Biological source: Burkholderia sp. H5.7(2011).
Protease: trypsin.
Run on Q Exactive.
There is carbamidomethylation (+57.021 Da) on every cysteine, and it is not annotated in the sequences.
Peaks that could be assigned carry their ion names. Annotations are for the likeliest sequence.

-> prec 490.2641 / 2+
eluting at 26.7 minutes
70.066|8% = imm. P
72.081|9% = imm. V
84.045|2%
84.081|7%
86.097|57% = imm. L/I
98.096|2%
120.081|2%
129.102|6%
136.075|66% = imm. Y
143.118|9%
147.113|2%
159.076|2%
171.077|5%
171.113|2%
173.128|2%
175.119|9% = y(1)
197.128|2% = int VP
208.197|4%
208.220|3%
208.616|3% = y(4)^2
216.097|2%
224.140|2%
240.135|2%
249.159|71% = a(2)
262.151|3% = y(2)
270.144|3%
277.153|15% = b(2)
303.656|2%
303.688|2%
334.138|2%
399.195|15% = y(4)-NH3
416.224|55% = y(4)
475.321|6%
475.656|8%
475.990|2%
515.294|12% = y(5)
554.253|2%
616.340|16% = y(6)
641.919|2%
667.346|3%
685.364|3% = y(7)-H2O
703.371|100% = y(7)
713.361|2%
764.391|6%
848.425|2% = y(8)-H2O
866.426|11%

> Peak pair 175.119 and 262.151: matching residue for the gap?
The step is 87.032; serine (S) has residue mass 87.032 and matches it.

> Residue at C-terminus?
R = arginine.

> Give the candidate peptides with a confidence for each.
LYSTVPGSR
Certainty: 0.99

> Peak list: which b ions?
b2.

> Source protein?
Ysc84 actin-binding domain-containing protein (DM43_1416, A0AA88Z1L4, Burkholderia cepacia), residues 54 to 62; the same sequence is also encoded elsewhere (other genes: 16).

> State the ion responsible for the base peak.
The peak at m/z 703.371 is the ion y(7), which here means the last 7 residues (STVPGSR), charge 1+.